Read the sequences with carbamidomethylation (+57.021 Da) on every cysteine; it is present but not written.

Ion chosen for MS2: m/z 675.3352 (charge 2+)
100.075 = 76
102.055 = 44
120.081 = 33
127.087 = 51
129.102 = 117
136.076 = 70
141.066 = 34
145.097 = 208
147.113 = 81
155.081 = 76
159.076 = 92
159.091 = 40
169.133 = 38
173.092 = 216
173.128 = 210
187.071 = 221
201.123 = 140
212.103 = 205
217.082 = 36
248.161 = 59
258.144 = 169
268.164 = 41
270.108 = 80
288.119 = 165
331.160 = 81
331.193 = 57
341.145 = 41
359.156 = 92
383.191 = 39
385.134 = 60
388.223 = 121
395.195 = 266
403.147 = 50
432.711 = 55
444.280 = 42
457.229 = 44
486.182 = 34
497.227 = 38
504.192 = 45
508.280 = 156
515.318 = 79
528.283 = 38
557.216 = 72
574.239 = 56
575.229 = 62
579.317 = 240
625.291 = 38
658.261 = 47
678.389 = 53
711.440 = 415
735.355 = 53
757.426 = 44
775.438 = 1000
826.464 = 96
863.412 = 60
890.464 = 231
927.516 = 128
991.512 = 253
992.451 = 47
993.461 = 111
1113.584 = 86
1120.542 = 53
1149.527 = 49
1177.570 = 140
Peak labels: 102.055 [imm. E] | 129.102 [y1-H2O] | 141.066 [internal TG-H2O] | 145.097 [a2] | 147.113 [y1] | 155.081 [b2-H2O] | 159.076 [internal TG] | 173.092 [b2] | 187.071 [internal GE] | 212.103 [b3-H2O] | 217.082 [internal TD] | 248.161 [y2] | 268.164 [internal PVA] | 270.108 [internal TGE-H2O] | 288.119 [internal TGE] | 331.160 [a4] | 341.145 [b4-H2O] | 359.156 [b4] | 383.191 [internal DPVA] | 388.223 [y7^2] | 395.195 [y3] | 403.147 [internal GETD] | 444.280 [y4-CH4SO] | 508.280 [y4] | 515.318 [y5-CH4SO] | 528.283 [internal PVAIM[+15.9949]] | 557.216 [b6-H2O] | 575.229 [b6] | 579.317 [y5] | 678.389 [y6] | 711.440 [y7-CH4SO] | 757.426 [y7-H2O] | 775.438 [y7] | 826.464 [y8-CH4SO] | 890.464 [y8] | 927.516 [y9-CH4SO] | 991.512 [y9] | 1113.584 [y11-CH4SO] | 1177.570 [y11]
ID: ATGETDPVAIM[+15.9949]TK
Probability: 0.99
Mods: oxidation on M11
Elemental formula: C56H96N14O22S
Intensity explained: 77%
Cleavages seen: 10 of 12
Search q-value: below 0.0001
Protein: hydroxyacylglutathione hydrolase (SMACR_02597, A0A8S9A722)
Residues: 261-273
Protein's organism: Sordaria macrospora

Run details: Biological source: Sordaria macrospora. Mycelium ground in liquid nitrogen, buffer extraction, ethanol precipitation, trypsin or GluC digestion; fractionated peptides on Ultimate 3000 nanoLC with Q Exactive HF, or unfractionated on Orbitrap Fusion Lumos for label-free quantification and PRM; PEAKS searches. Sample details: strain: R19027 (wild type); genotype: wild type; genome: PRJNA391581; material: mycelium; time: 7 days; medium: BMM liquid medium; method: trypsin digestion, pH 8. Proteolytic enzyme: trypsin.